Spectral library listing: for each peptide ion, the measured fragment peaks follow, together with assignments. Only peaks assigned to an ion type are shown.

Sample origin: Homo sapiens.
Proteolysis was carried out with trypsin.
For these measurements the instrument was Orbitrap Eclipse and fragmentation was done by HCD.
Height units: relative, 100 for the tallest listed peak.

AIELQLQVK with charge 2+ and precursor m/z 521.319
129.103 15 y1-H2O
130.086 6 y1-NH3
147.113 12 y1
157.133 100 a2
185.129 30 b2
215.140 4 int. IE-CO
225.124 5 int. IE-H2O
242.149 8 int. LQ
243.133 5 int. IE
246.182 7 y2
314.172 6 b3
353.182 13 int. ELQ-H2O
356.227 5 y6-NH3^2
357.215 6 y3-NH3
371.192 10 int. ELQ
374.240 5 y3
487.323 14 y4
598.354 4 y5-NH3
728.463 21 y6
839.505 5 y7-H2O
857.515 40 y7
Reliability: high

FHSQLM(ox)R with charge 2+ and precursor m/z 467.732
120.081 15 immonium F
158.092 2 y1-NH3
175.119 10 y1
197.105 1 int. HS-CO
216.098 2 int. SQ
225.098 7 int. HS
257.140 32 a2
285.135 78 b2
329.183 2 int. SQL
354.153 6 b3-H2O
362.198 43 y6-CH4SO^2
371.240 4 y3-CH4SO
372.167 5 b3
385.192 19 y6-H2O^2
394.197 39 y6^2
418.215 12 y3-NH3
435.244 5 y3
435.733 12 precursor-CH4SO^2
458.731 8 precursor-H2O^2
499.298 13 y4-CH4SO
563.295 8 y4
586.330 100 y5-CH4SO
632.319 4 y5-H2O
650.328 54 y5
723.390 5 y6-CH4SO
787.385 2 y6
Reliability: high

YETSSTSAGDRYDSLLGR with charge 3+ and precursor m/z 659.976
136.076 92 immonium Y
161.093 3 int. TS-CO
171.077 3 int. TS-H2O
175.119 10 y1
189.087 2 int. TS
232.141 4 y2
265.118 52 a2
293.113 30 b2
328.198 2 y3-NH3
490.267 11 y8^2
545.340 14 y5
576.294 3 y10^2
611.813 6 y11^2
655.328 13 y12^2
705.850 15 y13^2
740.368 2 y14-H2O^2
749.365 21 y14^2
784.372 3 y15-NH3^2
792.883 33 y15^2
843.407 100 y16^2
898.915 11 y17-H2O^2
907.929 22 y17^2
1134.553 2 y10-NH3
Reliability: high